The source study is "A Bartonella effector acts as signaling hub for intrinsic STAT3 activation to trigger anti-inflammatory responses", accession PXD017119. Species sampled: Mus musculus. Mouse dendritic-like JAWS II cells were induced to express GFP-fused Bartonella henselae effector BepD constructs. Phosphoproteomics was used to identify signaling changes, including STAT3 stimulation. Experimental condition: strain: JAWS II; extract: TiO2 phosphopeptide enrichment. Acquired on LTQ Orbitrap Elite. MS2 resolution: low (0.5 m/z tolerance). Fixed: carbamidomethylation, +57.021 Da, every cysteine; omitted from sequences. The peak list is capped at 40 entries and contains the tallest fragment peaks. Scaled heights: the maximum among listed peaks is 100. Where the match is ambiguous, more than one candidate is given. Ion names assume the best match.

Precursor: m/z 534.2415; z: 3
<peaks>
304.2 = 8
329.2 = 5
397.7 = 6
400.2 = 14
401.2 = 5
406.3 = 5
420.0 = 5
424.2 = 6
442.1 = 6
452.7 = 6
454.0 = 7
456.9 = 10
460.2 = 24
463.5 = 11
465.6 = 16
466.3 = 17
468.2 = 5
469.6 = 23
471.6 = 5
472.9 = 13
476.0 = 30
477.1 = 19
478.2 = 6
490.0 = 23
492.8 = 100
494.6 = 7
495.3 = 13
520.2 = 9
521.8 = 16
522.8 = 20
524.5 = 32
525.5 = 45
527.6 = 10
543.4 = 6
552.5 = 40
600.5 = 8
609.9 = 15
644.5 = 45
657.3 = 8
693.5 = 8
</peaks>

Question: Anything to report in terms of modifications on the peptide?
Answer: Yes. To report: phosphorylation on S3.

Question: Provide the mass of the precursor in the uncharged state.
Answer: First m/z − 1.00728, then × 3: 1599.703 Da.

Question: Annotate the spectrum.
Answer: y2 304.2; y4 520.2; y5 657.3; y6 2+ 397.7; y9 2+ 552.5; y10 2+ 609.9; y11 2+ 693.5; b8 2+ 472.9; y11-H3PO4 2+ 644.5; b4-H3PO4 400.2; b11-H3PO4 2+ 600.5; b4-H3PO4 isotope 401.2

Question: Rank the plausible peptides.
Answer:
1. SKS[+79.9663]DPVLHHSEER (fairly confident)
2. S[+79.9663]KSDPVLHHSEER (doubtful)

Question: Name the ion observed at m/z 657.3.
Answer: The peak at m/z 657.3 belongs to y5, i.e. the last 5 residues (HSEER), charge 1+.